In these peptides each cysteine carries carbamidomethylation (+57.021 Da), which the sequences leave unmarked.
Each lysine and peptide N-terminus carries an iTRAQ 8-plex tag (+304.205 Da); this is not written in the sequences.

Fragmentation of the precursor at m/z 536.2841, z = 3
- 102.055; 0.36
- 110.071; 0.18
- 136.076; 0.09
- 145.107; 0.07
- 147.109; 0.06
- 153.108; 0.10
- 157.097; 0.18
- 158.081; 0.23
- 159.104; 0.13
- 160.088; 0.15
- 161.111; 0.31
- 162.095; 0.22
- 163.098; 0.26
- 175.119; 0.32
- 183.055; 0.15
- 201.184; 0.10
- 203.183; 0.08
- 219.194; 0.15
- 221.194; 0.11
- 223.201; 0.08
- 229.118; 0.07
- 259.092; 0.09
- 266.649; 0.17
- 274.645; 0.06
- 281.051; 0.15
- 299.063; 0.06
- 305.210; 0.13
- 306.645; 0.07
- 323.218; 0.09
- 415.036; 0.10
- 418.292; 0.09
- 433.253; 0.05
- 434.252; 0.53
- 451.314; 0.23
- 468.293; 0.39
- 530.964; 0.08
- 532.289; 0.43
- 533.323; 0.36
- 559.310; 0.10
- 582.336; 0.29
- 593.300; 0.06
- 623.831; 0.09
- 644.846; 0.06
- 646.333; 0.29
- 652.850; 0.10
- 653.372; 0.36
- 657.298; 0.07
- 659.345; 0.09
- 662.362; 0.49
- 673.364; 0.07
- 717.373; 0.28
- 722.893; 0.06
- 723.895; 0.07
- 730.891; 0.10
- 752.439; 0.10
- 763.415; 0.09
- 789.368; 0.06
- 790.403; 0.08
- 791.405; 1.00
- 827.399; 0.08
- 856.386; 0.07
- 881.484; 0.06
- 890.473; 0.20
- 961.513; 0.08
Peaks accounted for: 175.119: y1, 532.289: y4, 266.649: y4^2, 646.333: y5, 717.373: y6, 434.252: b1, 533.323: b2, 662.362: b3, 791.405: b4, 890.473: b5, 961.513: b6, 468.293: y4-CH4SO, 582.336: y5-CH4SO, 653.372: y6-CH4SO, 752.439: y7-CH4SO, 881.484: y8-CH4SO, 763.415: a4, 102.055: imm(E), 305.210: tag ion
Match: EVEQ(deam)VANPIM(ox)R, 0.95
Mods: deamidation on Q4 and oxidation on M10
Calculated monoisotopic mass: 1605.8339 Da
Precursor mass error: -2.1 ppm
Share of listed intensity explained: 55%
Bonds covered: 8 of 10
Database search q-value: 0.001
From protein: BiP (Q41074)
Residues: 627-637
Taxon: Phaeodactylum tricornutum
Measured neutral mass: 1605.830 Da

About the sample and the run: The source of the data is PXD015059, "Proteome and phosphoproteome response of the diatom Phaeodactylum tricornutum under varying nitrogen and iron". The sample was obtained from Phaeodactylum tricornutum. enzyme=trypsin. Data acquired on LTQ Orbitrap Velos.